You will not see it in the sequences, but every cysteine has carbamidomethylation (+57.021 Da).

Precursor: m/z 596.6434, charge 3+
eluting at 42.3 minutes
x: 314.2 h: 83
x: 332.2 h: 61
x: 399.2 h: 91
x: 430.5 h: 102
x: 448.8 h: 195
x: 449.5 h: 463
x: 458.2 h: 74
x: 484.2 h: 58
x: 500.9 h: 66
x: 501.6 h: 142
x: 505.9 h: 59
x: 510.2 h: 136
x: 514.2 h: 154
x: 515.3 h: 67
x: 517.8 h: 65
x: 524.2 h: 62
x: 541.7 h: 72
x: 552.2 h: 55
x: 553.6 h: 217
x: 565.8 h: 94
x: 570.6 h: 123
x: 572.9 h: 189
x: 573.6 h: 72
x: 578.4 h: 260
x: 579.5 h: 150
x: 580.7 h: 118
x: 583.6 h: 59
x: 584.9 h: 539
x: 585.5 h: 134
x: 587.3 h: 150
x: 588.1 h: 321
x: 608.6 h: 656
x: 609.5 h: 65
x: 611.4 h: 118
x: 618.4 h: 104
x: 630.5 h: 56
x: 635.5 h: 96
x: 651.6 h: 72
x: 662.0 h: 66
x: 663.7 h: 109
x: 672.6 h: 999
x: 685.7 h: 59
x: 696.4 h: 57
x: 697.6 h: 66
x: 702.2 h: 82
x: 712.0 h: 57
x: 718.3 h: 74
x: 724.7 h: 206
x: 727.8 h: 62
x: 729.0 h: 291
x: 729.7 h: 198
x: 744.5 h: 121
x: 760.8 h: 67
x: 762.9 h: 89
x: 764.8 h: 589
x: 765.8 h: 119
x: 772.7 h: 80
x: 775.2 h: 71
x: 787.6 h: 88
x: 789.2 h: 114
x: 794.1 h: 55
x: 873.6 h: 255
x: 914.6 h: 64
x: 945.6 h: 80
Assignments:
y4 430.5
y5 +A 501.6
y6 +E 630.5
y7 +N 744.5
y8 +E 873.6
y10^2 +RD 572.9
y11^2 +A 608.6
y12^2 +K 672.6
y13^2 +I 729.0
y14^2 +A 764.8
y14^3 510.2
b3 +EMA 332.2
b8-H2O^2 449.5
b11-H2O^2 635.5
Candidate: EMAIKARDENEALAAR [almost certain]
Modifications: none
Theoretical neutral mass: 1786.8996 Da
Precursor mass error: +4.9 ppm
Cleavages seen: 10 of 15
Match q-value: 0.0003
Species: Rhizobium leguminosarum
Observed mass: 1786.908 Da

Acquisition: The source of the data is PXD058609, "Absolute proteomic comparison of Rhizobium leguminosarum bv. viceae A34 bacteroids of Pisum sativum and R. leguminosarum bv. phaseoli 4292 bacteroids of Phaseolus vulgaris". Recorded for this sample: material: root nodule bacteroids. Proteolytic enzyme: trypsin. Fragmentation by CID; spectra measured on LTQ Orbitrap. Fragments were measured at unit resolution, so match them within 0.5 m/z.